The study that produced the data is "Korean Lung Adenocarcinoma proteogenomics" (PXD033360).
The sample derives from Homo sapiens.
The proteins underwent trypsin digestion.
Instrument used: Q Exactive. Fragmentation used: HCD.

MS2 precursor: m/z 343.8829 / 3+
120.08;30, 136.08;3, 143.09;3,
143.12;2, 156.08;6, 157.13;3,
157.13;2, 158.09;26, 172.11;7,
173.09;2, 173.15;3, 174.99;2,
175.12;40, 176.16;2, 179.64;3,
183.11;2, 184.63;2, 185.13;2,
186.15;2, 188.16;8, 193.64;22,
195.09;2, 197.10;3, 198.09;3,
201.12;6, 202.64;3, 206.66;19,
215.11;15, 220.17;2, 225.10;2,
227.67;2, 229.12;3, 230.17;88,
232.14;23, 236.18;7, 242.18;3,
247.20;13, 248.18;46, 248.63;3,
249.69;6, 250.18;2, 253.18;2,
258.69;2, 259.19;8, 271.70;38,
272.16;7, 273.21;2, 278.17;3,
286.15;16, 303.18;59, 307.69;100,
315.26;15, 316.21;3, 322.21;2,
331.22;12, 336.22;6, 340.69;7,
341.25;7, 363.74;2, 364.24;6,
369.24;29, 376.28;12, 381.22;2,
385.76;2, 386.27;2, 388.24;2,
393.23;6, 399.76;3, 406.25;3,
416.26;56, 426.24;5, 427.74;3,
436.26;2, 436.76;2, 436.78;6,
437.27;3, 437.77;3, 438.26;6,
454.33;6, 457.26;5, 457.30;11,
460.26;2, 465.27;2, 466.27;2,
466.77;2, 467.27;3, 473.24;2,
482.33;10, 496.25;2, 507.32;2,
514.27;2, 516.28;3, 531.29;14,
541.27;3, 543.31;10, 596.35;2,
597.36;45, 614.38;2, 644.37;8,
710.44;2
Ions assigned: 175.12 y1 | 232.14 y2 | 303.18 y3 | 416.26 y4 | 531.29 y5 | 644.37 y6 | 386.27 b1 | 193.64 b1 2+ | 250.18 b2 2+ | 614.38 b3 | 307.69 b3 2+ | 364.24 b4 2+ | 399.76 b5 2+ | 158.09 y1-NH3 | 215.11 y2-NH3 | 286.15 y3-NH3 | 482.33 b2-NH3 | 597.36 b3-NH3 | 710.44 b4-NH3 | 157.13 internal LA-CO | 185.13 internal LA | 201.12 internal LD-CO | 229.12 internal LD | 230.17 intact tag
Best match: [TMT6plex]-RLDLAGR (unlikely) or [TMT6plex]-RLDIAGR (unlikely) or [TMT6plex]-RIDIAGR (unlikely)
The I/L forms fit the peaks equally well.
Measured neutral mass: 1028.627 Da